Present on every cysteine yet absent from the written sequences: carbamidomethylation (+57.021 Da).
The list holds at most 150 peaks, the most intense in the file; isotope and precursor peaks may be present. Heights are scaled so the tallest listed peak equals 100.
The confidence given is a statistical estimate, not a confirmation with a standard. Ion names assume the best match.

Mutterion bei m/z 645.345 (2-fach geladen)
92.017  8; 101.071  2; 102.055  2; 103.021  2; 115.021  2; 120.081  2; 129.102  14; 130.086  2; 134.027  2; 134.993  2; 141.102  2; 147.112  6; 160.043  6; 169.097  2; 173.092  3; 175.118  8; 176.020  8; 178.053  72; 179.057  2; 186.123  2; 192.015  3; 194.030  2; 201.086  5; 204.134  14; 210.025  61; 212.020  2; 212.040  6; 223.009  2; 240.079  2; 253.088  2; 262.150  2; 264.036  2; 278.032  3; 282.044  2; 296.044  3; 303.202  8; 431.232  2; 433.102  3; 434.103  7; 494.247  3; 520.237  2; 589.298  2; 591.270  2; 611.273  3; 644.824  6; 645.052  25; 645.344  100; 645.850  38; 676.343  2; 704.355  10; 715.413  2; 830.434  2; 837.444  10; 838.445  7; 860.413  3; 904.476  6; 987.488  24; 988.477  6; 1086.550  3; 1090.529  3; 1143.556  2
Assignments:
645.344 p(2+)
645.850 p(2+) M+1
987.488 b9
204.134 y2
129.102 y1-H2O
303.202 y3
147.112 y1
494.247 b9(2+)
1086.550 b10
130.086 y1-NH3
676.343 b6
186.123 y2-H2O
120.081 imm F
ID: LFRGDSPVDVGK, probability 90%
Modified residues: none
Elemental formula: C57H92N16O18
Theoretical neutral mass: 1288.6776 Da
Bond coverage: 4 of 11
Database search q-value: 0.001
Protein: Methyl-accepting chemotaxis protein CtpM (ctpM, Q9I0I6)
Observed mass: 1288.675 Da
Residues the ladder does not order: L1-S6, P7-D9

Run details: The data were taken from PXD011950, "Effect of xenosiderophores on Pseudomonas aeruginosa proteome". Biological source: Pseudomonas aeruginosa PAO1. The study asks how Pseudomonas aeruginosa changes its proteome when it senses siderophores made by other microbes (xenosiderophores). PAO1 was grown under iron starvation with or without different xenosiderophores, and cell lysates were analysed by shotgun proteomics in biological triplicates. Conditions of this sample: strain: PAO1; material: cell lysate; medium: iron-starvation medium. Digestion of the proteins employed trypsin. Spectra from Q Exactive.